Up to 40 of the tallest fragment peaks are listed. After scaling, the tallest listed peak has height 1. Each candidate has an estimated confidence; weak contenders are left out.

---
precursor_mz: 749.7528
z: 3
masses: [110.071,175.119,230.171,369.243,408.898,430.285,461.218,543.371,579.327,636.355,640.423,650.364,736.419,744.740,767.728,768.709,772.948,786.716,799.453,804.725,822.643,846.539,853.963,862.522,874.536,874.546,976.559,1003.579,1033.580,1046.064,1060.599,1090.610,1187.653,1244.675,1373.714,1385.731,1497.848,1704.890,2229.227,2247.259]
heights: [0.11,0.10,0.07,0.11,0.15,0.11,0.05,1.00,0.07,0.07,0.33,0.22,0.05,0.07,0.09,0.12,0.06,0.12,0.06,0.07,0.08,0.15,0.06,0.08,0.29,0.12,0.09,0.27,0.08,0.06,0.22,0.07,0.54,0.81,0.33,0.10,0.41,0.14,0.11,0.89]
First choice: (tmt)-LSLPPHEGPGGNLVAGALYR (near certain)
Elemental formula: C99[13C]4H164N27[15N]O28; Theoretical neutral mass: 2246.2374 Da; Precursor error: -0.4 ppm; Bond coverage: 13 of 19; Protein: Dynactin subunit 1 (Dctn1, O08788); Measured neutral mass: 2246.237 Da; Stretches of unproven order: L1-S2, P5-H6, L13-V14, G16-Y19
Matched peaks: {"175.119": "y1 +R", "579.327": "y5", "650.364": "y6 +A", "862.522": "y8 +LV", "976.559": "y9 +N", "1033.580": "y10 +G", "1090.610": "y11 +G", "1187.653": "y12 +P", "1244.675": "y13 +G", "1373.714": "y14 +E", "1704.890": "y17 +PPH", "430.285": "b2 +(tmt)-LS", "543.371": "b3 +L", "640.423": "b4 +P", "874.536": "b6 +PH", "1003.579": "b7 +E", "1060.599": "b8 +G", "636.355": "b11^2 +PGG", "1385.731": "b12 +N", "799.453": "b14^2 +LV", "846.539": "a6", "2247.259": "parent", "461.218": "PPHE internal", "110.071": "immonium H", "230.171": "whole tag"}

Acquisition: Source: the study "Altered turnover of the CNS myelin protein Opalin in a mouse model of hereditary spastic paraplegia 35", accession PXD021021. Sample from Mus musculus. Experimental condition: material: brain myelin; mixed conditions: wild type and FA2H knockout at 6, 13 and 17 months. Proteins were cut into peptides with trypsin. The measurements were made on LTQ Orbitrap Velos. These are deconvoluted peaks, so an ion of higher charge, the precursor included, can appear at its 1+ m/z.